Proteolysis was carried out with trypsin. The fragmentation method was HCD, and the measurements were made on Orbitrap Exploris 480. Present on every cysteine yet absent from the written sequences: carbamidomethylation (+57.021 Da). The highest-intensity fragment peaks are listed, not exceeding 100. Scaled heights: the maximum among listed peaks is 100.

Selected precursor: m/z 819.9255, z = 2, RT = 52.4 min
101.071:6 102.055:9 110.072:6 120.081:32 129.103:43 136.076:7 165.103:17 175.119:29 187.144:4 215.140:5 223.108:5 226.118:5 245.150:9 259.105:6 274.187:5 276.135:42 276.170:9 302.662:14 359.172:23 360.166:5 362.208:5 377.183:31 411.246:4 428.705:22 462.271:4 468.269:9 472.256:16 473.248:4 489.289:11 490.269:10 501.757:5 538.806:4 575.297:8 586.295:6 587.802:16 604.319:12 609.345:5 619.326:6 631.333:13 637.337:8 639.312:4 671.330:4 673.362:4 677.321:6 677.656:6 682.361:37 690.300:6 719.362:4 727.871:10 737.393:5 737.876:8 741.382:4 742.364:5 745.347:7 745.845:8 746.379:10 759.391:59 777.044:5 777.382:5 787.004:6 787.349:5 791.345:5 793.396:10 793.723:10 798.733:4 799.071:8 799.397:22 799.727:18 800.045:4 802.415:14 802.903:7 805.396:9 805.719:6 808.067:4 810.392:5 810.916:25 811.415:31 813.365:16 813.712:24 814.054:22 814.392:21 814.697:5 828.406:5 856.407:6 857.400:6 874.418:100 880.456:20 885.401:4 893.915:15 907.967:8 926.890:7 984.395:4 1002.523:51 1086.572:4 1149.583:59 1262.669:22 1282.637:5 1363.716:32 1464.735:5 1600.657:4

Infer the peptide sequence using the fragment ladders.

Precursor (2+) at m/z 819.9255: neutral mass 1637.836 Da.

The y ladder begins at 19.018 (water plus a proton) and is read from the C-terminus:
y1 175.119: +156.101 = R
y2 274.187: +99.068 = V
y3 411.246: +137.059 = H
y4 468.269: +57.023 = G
y5 631.333: +163.064 = Y
y6 759.391: +128.058 = Q
y7 874.418: +115.027 = possibly D
y8 1002.523: +128.105 = K
y9 1149.583: +147.060 = F
y10 1262.669: +113.086 = L/I
y11 1363.716: +101.047 = T
From the end of the y ladder to the whole peptide (MH+): 275.13 = a gap that may be F + Q, or K + M(+15.99) (this step gives no order)

b ions read from the N-terminal end; the starting point is a proton (1.007):
b2 276.135: +275.128 = a gap that may be F + Q, or K + M(+15.99) (this step gives no order)
b3 377.183: +101.048 = T
b4 490.269: +113.086 = L/I
b5 637.337: +147.068 = F
b7 880.456: +243.119 = a gap that may be D + K, or G + W, or R + S (this step gives no order)
b(n) 1464.735: +584.279 = residues not identified by this step
From the final b ion to the full peptide (MH+, water subtracted): 156.10 = R

Together the steps give [275.128]TLFK[115.027]QYGHVR, with each open stretch written as its mass. Any L could be I.

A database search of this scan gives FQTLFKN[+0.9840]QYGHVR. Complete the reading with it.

- FQ: calculated 275.127, observed 275.128
- N[+0.9840]: calculated 115.027, observed 115.027
Total: 1637.831 Da calculated, 1637.836 Da from the precursor.

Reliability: confident
Peaks accounted for: 101.071: Q immonium, 110.072: H immonium, 120.081: F immonium, 136.076: Y immonium, 175.119: y1, 187.144: internal TL-CO, 215.140: internal TL, 259.105: b2-NH3, 274.187: y2, 276.135: b2, 276.170: internal FK, 359.172: b3-H2O, 362.208: internal TLF, 377.183: b3, 411.246: y3, 462.271: a4, 468.269: y4, 472.256: b4-H2O, 490.269: b4, 501.757: y8^2, 575.297: y9^2, 586.295: b9^2, 609.345: a5, 619.326: b5-H2O, 631.333: y5, 637.337: b5, 673.362: y11-H2O^2, 682.361: y11^2, 737.393: y12-H2O^2, 737.876: y12-NH3^2, 742.364: y6-NH3, 759.391: y6, 810.916: precursor-H2O^2, 811.415: precursor-NH3^2, 857.400: y7-NH3, 874.418: y7, 880.456: b7, 1002.523: y8, 1149.583: y9, 1262.669: y10, 1363.716: y11, 1464.735: b12